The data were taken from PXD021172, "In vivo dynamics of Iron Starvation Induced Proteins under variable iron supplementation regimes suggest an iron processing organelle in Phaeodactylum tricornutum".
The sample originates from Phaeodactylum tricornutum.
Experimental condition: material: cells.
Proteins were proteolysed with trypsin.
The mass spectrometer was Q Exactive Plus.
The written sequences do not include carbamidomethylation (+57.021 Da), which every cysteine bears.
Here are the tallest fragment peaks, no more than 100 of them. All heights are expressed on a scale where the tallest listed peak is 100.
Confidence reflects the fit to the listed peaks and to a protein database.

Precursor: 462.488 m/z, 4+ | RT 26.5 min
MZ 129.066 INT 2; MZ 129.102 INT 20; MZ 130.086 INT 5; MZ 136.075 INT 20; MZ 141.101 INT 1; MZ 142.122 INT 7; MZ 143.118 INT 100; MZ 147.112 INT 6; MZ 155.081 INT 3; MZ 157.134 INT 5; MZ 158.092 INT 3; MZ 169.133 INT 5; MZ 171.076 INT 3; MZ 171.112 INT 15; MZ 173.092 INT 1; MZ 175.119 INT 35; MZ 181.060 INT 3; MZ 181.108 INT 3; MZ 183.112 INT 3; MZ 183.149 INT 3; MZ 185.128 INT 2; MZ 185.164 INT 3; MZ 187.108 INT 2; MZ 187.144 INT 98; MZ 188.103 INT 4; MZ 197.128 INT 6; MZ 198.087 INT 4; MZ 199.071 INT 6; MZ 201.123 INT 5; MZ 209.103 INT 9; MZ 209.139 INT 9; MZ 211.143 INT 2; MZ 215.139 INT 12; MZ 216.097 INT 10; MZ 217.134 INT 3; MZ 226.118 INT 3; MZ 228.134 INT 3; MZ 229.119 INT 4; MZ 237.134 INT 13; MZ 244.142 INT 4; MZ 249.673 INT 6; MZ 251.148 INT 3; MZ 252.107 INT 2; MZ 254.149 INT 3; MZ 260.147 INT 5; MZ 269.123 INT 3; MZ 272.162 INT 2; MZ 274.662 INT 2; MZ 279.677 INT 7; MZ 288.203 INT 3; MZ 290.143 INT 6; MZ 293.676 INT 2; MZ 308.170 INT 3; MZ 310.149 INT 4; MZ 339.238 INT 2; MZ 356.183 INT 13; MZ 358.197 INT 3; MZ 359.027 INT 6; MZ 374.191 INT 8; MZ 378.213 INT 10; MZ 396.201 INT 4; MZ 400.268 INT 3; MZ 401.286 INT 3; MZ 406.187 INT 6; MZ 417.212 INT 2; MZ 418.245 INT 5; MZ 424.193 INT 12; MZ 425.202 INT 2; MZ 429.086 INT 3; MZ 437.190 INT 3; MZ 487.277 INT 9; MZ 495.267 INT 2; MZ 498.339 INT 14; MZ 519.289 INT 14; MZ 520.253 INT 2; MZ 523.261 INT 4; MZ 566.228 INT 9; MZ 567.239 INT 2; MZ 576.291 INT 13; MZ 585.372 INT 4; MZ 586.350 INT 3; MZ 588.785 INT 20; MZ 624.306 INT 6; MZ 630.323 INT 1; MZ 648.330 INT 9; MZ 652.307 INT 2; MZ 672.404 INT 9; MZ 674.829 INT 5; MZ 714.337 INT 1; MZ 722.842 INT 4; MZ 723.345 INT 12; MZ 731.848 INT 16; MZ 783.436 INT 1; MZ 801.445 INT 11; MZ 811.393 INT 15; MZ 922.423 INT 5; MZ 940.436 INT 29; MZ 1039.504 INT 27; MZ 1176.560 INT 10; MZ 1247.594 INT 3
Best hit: GITINTAHVEYETKDR, 99%
PTMs: none | Protein match: Elongation factor Tu, chloroplastic (tufA, A0T0K6) | Location: 60-75 | Protein's organism: Phaeodactylum tricornutum | Measured neutral mass: 1845.923 Da
Annotated peaks:
immonium Y 136.075
a2 143.118
internal TA-H2O 155.081
y1-NH3 158.092
b2 171.112
internal TA 173.092
y1 175.119
internal AH-CO 181.108
internal IT-CO 187.144
internal NT-CO 188.103
internal IT-H2O 197.128
internal NT-H2O 198.087
internal VE-CO 201.123
internal AH 209.103
internal HV-CO 209.139
internal IT 215.139
internal NT 216.097
internal IN 228.134
internal VE 229.119
internal HV 237.134
b3-H2O 254.149
y4(2+) 260.147
b3 272.162
y2 290.143
internal AHV 308.170
internal TAH 310.149
b8-NH3(2+) 396.201
internal NTAH 424.193
y4 519.289
y8(2+) 520.253
y9(2+) 588.785
y10(2+) 624.306
y5-H2O 630.323
y5 648.330
y11(2+) 674.829
y12-H2O(2+) 722.842
y12(2+) 731.848
y6 811.393
y7-H2O 922.423
y7 940.436
y8 1039.504
y9 1176.560
y10 1247.594